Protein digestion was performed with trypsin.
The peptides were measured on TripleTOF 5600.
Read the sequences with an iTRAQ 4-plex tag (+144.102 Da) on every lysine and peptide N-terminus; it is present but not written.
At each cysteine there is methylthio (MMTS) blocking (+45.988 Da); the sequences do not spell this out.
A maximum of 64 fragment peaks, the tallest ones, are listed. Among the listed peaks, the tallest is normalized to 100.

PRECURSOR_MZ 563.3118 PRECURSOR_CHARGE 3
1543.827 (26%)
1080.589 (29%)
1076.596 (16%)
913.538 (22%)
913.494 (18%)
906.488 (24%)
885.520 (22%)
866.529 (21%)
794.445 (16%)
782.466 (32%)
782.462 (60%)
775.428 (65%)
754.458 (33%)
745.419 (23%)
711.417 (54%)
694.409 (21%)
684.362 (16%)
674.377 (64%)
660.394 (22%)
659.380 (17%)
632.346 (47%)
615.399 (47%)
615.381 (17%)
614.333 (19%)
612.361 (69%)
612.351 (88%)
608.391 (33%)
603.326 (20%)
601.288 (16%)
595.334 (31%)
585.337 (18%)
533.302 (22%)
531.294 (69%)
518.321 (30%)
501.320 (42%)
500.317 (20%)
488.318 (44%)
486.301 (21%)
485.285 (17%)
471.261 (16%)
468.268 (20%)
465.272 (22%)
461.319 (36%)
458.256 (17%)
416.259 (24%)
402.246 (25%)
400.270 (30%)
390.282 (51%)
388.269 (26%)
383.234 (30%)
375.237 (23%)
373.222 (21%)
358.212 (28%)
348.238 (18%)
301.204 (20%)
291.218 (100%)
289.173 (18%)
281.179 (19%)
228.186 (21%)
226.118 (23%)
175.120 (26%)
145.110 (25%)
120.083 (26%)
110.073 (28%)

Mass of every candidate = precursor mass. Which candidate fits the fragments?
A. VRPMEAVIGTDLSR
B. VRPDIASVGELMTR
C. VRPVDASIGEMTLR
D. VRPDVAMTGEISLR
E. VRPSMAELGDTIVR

D: VRPDVAMTGEISLR. Matching the b and y ions to the spectrum gives 2 for A, 3 for B, 4 for C, 11 for D and 3 for E.

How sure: 99%
Marked peaks:
m/z 175.120: y1
m/z 375.237: y3
m/z 488.318: y4
m/z 674.377: y6
m/z 775.428: y7
m/z 906.488: y8
m/z 1076.596: y10
m/z 612.361: b4
m/z 711.417: b5
m/z 782.466: b6
m/z 913.494: b7
m/z 358.212: y3-NH3
m/z 595.334: b4-NH3
m/z 694.409: b5-NH3
m/z 145.110: cleaved tag